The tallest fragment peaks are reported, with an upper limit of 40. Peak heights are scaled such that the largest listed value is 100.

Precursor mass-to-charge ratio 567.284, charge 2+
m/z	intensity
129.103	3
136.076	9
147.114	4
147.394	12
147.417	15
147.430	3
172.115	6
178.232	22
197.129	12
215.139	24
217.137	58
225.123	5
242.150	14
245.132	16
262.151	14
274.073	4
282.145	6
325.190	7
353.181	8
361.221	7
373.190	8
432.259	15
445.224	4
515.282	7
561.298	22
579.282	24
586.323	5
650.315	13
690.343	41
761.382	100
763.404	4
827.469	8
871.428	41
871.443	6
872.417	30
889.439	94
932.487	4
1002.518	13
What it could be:
- MLQAEEAVSR	99%
PTMs: none | Elemental formula: C46H80N14O17S | Calculated monoisotopic mass: 1132.5547 Da | Explained intensity: 69% | Bonds covered: 8 of 9 | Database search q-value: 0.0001 | Neutral mass: 1132.553 Da
Annotation: a2 217.137 | LQ internal 242.150 | b2 245.132 | y2 262.151 | y3 361.221 | b3 373.190 | y4 432.259 | y8(2+) 445.224 | y5 561.298 | y6 690.343 | y7 761.382 | y8-18 871.428 | b8 872.417 | y8 889.439 | y9 1002.518

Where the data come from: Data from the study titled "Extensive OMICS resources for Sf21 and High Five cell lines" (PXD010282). Species in the dataset: Spodoptera frugiperda and Trichoplusia ni. Peptides were generated by digestion with trypsin. Multiply charged fragments may be listed at their singly charged m/z, since the data were charge-deconvoluted.